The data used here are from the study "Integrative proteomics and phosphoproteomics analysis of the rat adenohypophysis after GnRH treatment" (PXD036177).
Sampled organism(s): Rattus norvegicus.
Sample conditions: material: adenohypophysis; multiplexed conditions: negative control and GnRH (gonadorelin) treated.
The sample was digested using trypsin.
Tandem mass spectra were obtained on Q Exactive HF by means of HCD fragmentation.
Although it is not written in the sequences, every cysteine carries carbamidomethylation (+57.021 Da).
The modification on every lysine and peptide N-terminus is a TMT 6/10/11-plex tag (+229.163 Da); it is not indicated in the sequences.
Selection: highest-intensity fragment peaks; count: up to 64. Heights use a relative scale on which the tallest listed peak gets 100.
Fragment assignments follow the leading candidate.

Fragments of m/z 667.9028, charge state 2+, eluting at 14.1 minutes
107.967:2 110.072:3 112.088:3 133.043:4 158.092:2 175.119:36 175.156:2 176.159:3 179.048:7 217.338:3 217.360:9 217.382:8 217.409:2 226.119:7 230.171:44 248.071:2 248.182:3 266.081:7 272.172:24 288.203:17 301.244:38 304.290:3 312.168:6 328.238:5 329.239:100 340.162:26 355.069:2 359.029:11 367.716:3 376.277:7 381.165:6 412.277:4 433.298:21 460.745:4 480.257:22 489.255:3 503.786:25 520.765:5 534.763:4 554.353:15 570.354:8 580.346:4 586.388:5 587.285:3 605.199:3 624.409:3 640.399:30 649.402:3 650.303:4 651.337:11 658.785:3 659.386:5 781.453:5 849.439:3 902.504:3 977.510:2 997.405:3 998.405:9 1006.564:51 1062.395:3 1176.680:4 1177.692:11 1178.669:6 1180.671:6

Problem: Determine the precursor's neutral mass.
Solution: Take the m/z, subtract 1.00728, multiply what remains by 2, and you get 1333.791 Da.

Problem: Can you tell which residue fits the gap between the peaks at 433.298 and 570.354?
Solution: They sit 137.056 apart, and that matches histidine (H) (residue mass 137.059).

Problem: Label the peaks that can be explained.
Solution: 329.239 (b1+); 1006.564 (y7+); 230.171 (whole tag); 301.244 (a1+); 340.162 (int(PQN)); 503.786 (y7++); 433.298 (y2+); 554.353 (b3+); 570.354 (y3+); 226.119 (int(PQ)); 376.277 (y1+); 659.386 (p-NH3++); 781.453 (y5+); 649.402 (y4-H2O+); 110.072 (immonium H); 902.504 (b6+)

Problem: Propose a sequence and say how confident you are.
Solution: VPQNPHGK (95%)